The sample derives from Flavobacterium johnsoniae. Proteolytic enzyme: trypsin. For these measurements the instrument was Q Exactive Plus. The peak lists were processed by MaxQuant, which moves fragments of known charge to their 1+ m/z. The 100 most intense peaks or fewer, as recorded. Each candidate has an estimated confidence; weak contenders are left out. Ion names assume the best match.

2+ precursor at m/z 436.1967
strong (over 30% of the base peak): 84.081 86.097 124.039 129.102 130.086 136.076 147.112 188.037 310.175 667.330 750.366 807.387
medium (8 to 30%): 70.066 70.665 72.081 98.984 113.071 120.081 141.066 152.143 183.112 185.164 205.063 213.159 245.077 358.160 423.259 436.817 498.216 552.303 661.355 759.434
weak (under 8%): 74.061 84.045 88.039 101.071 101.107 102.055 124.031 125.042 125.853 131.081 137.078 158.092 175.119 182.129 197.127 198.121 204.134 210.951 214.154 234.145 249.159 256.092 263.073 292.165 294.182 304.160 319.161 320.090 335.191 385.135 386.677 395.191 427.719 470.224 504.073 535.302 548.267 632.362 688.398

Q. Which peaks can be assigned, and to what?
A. 147.112 = y1, 310.175 = y2, 423.259 = y3, 552.303 = y4, 667.330 = y5, 205.063 = b2, 320.090 = b3, 129.102 = y1-H2O, 130.086 = y1-NH3, 292.165 = y2-H2O, 750.366 = y6-CH4SO, 141.066 = b2-CH4SO, 256.092 = b3-CH4SO, 385.135 = b4-CH4SO, 498.216 = b5-CH4SO, 358.160 = int(DEL), 84.045 = immonium E-H2O, 84.081 = immonium K-NH3, 86.097 = immonium L/I, 88.039 = immonium D, 101.107 = immonium K, 102.055 = immonium E, 136.076 = immonium Y, 137.078 = immonium Y iso1

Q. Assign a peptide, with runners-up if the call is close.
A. GM(+15.99)DELYK (99%)